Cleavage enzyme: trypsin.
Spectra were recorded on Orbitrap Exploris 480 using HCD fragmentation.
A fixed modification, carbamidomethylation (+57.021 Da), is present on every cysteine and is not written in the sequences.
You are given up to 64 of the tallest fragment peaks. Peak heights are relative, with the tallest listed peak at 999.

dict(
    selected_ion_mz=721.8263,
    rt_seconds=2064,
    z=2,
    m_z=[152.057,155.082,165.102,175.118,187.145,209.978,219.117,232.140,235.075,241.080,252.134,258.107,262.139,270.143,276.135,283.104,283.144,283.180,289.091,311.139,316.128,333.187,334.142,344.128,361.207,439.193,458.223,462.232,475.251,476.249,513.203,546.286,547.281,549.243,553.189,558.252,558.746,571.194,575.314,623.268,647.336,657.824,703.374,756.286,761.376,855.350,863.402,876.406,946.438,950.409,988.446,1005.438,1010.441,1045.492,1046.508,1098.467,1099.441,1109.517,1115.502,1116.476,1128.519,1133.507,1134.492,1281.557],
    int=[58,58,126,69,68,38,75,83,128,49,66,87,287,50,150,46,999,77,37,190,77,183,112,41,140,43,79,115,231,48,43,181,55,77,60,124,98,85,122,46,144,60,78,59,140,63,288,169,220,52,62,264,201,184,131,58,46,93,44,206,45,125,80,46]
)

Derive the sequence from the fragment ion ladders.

The precursor's neutral mass is 1441.638 Da, given m/z 721.8263 and charge 2+.

y series (read from the C-terminus; start 19.018, water plus a proton):
y1 175.118: +156.100 = R
y2 232.140: +57.022 = G
y3 333.187: +101.047 = T
y4 462.232: +129.045 = E
y5 575.314: +113.082 = L/I
y6 703.374: +128.060 = Q
y7 863.402: +160.028 = C(+57.02)
y8 1010.441: +147.039 = M(+15.99)
y9 1109.517: +99.076 = V
Last y -> MH+ (whole peptide): 333.13 = tentatively F + W, or M(+15.99) + W, order unknown

These singly charged ions give only part of the sequence: [333.13 Da]VM(ox)CQLETGR. Read L as L or I.

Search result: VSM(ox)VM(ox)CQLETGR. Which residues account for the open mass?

The gap of 333.13 is VSM(ox), calculated 333.136.
Calculated mass 1441.636 Da; observed 1441.638 Da.

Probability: 0.99
Peaks accounted for:
y1 175.118
y2 232.140
y3 333.187
y4 462.232
y5 575.314
y6 703.374
y7 863.402
y8 1010.441
y9 1109.517
b3 334.142
y8-CH4SO 946.438
b3-CH4SO 270.143
b3-H2O 316.128